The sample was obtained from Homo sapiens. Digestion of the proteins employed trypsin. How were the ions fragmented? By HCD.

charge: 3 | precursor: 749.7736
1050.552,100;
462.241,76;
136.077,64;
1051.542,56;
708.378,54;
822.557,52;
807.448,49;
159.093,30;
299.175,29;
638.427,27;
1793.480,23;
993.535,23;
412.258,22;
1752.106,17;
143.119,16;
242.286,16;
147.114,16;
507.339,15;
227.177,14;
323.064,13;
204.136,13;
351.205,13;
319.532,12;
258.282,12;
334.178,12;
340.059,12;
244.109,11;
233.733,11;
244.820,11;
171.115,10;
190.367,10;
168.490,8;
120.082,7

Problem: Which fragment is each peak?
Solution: y1 +K = 147.11, y3 +WE = 462.24, y5 +FV = 708.38, y6 +V = 807.45, y7 +W = 993.54, y8 +G = 1050.55, b2 +AV = 171.12, b3 +Q = 299.18, b4 +L = 412.26, b6 +LI = 638.43, b8 +LA = 822.56, b5-H2O = 507.34, a2 = 143.12, internal LL = 227.18, internal GW = 244.11, internal AYV = 334.18, imm(F) = 120.08, imm(Y) = 136.08, imm(W) = 159.09

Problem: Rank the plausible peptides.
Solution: AVQLLILAYVIGWVFVWEK
Estimated confidence: 99%
Other candidates: nothing close

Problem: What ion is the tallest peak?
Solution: At m/z 1050.552 the ion is y8, which denotes the last 8 residues (GWVFVWEK), charge 1+.

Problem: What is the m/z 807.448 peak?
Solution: m/z 807.448 represents y6, namely the last 6 residues (VFVWEK), charge 1+.

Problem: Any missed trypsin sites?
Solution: No site was missed.